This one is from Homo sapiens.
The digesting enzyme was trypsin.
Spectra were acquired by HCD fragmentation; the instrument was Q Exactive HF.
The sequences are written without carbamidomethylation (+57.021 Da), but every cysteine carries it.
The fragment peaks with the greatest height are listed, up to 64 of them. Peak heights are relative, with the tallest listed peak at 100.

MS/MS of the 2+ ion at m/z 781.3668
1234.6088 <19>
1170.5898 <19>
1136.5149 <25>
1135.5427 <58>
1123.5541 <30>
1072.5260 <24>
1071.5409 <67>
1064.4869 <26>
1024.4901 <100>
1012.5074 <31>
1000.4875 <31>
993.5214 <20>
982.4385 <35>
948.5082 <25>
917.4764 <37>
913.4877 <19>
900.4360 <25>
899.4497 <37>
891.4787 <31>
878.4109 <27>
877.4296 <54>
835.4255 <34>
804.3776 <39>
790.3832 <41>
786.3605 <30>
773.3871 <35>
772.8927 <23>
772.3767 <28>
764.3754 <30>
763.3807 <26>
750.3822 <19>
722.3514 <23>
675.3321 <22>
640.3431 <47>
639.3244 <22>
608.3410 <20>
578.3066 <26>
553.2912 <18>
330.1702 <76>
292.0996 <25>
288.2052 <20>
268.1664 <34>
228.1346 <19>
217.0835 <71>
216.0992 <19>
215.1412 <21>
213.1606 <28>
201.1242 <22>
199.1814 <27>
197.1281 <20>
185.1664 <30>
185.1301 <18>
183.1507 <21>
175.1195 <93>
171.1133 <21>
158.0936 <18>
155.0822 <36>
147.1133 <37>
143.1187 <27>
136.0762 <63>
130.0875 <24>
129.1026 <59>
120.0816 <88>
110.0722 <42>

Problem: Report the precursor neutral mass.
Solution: That works out to 1560.719 Da: (m/z − 1.00728) × 2.

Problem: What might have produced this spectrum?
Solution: GSM(+15.99)FVFSPDQFQR
Posterior probability: 0.99
Competing matches: none in contention

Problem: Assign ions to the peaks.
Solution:
- 175.1195: y1
- 578.3066: y4
- 790.3832: y6
- 877.4296: y7
- 1024.4901: y8
- 1123.5541: y9
- 292.0996: b3
- 158.0936: y1-NH3
- 675.3321: y5-H2O
- 772.3767: y6-H2O
- 120.0816: imm F

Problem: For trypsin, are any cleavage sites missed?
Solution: Zero.

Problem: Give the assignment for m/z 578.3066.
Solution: That's y4 at m/z 578.3066, in other words the last 4 residues (QFQR), charge 1+.